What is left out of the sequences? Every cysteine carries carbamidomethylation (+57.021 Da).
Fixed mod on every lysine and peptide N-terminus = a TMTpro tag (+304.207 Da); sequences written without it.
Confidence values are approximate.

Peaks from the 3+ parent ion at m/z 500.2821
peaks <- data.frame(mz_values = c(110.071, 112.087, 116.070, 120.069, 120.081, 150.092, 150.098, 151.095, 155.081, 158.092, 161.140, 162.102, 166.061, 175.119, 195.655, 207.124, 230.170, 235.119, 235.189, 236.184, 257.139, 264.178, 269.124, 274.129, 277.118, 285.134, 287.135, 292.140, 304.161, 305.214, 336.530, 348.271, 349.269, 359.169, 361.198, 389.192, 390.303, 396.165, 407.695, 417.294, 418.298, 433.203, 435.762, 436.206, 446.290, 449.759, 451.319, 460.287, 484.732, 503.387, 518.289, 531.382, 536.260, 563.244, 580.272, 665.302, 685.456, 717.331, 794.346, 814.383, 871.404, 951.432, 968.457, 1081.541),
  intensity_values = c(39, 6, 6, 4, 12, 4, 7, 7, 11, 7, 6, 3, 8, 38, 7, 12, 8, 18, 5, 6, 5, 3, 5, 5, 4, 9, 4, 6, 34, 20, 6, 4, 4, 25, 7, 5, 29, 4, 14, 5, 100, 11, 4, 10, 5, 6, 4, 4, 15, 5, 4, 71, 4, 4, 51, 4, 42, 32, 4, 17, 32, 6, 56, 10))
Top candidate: ILPGPHFEER (high)
Backbone bonds with an ion: 9 of 9 | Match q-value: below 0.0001 | Observed mass: 1497.824 Da
Assigned peaks:
mz,ion
110.071,imm(H)
112.087,imm(R-NH3)
120.081,imm(F)
155.081,internal-PG
158.092,y(1)-NH3
175.119,y(1)
207.124,internal-PH-CO
235.119,internal-PH
257.139,internal-HF-CO
277.118,internal-FE
285.134,internal-HF
287.135,y(2)-NH3
292.140,internal-GPH
304.161,y(2)
305.214,tag ion
359.169,y(5)²⁺
389.192,internal-PGPH
390.303,a(1)
407.695,y(6)²⁺
418.298,b(1)
433.203,y(3)
436.206,y(7)²⁺
460.287,b(6)²⁺
484.732,y(8)²⁺
503.387,a(2)
531.382,b(2)
536.260,internal-PGPHF
563.244,y(4)-NH3
580.272,y(4)
665.302,internal-PGPHFE
685.456,b(4)
717.331,y(5)
814.383,y(6)
871.404,y(7)
951.432,y(8)-NH3
968.457,y(8)
1081.541,y(9)

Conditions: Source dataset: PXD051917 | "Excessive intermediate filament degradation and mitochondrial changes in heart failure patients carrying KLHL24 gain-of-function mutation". Derived from Homo sapiens. Protein cleavage by trypsin. Peptides were fragmented with HCD and the spectra were recorded on Orbitrap Exploris 480.